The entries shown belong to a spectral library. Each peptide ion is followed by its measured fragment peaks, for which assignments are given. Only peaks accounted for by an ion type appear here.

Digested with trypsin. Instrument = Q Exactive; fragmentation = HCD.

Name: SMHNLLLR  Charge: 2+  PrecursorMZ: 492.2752
86.0967 <100> imm. L/I
383.2383 <75> y6(2+)
110.0712 <44> imm. H
175.1182 <35> y1
628.4116 <34> y5
765.4713 <19> y6
191.0840 <14> a2
514.3694 <12> y4
356.1367 <11> b3
288.2017 <7> y2
338.1250 <7> b3-H2O
104.0530 <6> imm. M
401.2859 <6> y3
448.7586 <6> y7(2+)
158.0914 <6> y1-NH3
87.0556 <5> imm. N
112.0870 <4> imm. R-NH3
374.7273 <4> y6-NH3(2+)
Estimated probability: 99%

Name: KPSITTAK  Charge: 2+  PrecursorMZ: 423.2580
84.0811 <100> imm. K-NH3
147.1121 <66> y1
129.1018 <55> y1-H2O
717.4103 <40> y7
86.0967 <25> imm. L/I
414.7442 <24> parent-NH3(2+)
130.0858 <16> y1-NH3
359.2087 <16> y7(2+)
620.3591 <12> y6
70.0657 <11> imm. P
414.2514 <10> parent-H2O(2+)
101.1073 <9> a1
226.1543 <6> b2
218.1492 <5> y2
420.2436 <5> y4
699.3983 <4> b7
319.1956 <3> y3
209.1276 <3> b2-NH3
201.1226 <2> y2-NH3
681.3931 <2> b7-H2O
298.1752 <2> internal-PSI
533.3269 <2> y5
185.0916 <1> internal-PS
200.1385 <1> y2-H2O
628.3622 <1> b6
Estimated probability: 99%

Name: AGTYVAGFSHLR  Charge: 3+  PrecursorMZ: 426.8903
787.4165 <100> y7
394.2122 <90> y7(2+)
136.0751 <90> imm. Y
716.3795 <77> y6
120.0805 <67> imm. F
512.2913 <57> y4
237.1219 <51> internal-TY-CO
235.1428 <45> internal-YV-CO
175.1182 <39> y1
358.6939 <38> y6(2+)
443.7453 <32> y8(2+)
143.1173 <28> internal-VA-CO
171.1123 <24> internal-VA
304.1277 <24> internal-GTY-H2O
886.4836 <23> y8
330.1841 <21> y5(2+)
101.0709 <21> a2
129.0653 <20> b2
288.2012 <20> y2
265.1171 <19> internal-TY
276.1322 <19> internal-AGF
110.0713 <18> imm. H
425.2578 <18> y3
263.1384 <18> internal-YV
659.3563 <15> y5
247.1070 <14> internal-TY-H2O
230.1113 <14> b3
159.0757 <12> internal-GT
213.1335 <12> y3(2+)
256.6497 <12> y4(2+)
228.1328 <9> internal-VAG
212.1020 <9> b3-H2O
420.8854 <8> parent-H2O(3+)
474.2333 <8> b5-H2O
385.2047 <8> y7-H2O(2+)
525.7771 <8> y9(2+)+i
207.1116 <8> internal-FS-CO
525.2752 <8> y9(2+)
595.3031 <8> y11-H2O(2+)
375.1631 <4> b4-H2O
602.2850 <4> b7-H2O
235.1067 <4> internal-FS
158.0918 <3> y1-NH3
322.1387 <3> internal-GTY
141.0658 <3> internal-GT-H2O
271.1732 <3> y2-NH3
Estimated probability: 99%

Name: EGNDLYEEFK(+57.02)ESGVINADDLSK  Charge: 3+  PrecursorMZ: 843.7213
398.1289 <100> b4-H2O
1000.9738 <89> y17(2+)
762.3596 <59> y7
875.4433 <57> y8
919.4442 <47> y16(2+)
1248.6072 <36> y12+i
1031.5375 <36> y10
511.2117 <34> b5-H2O
790.4036 <34> y14(2+)
283.1029 <31> b3-H2O
1118.5596 <29> y11
1247.6042 <24> y12
1057.5178 <23> y18(2+)
648.3187 <22> y6
910.4334 <21> y16-H2O(2+)
416.1384 <21> b4
854.9219 <19> y15(2+)
716.8643 <19> y13(2+)
462.2533 <15> y4
1115.0206 <14> y19(2+)
529.2205 <14> b5
301.1135 <12> b3
234.1443 <12> y2
845.9115 <12> y15-H2O(2+)
185.1644 <12> internal-VI-CO
577.2804 <11> y5
745.3306 <11> y7-NH3
974.5089 <11> y9
201.1226 <11> internal-LS
347.2282 <11> y3
187.0705 <10> b2
674.2765 <10> b6-H2O
991.9645 <10> y17-H2O(2+)
228.1333 <10> internal-IN
1432.7196 <9> y13
213.1588 <9> internal-VI
343.1591 <9> internal-NDL
1200.5631 <8> y21(2+)
293.1118 <8> internal-YE
Estimated probability: 90%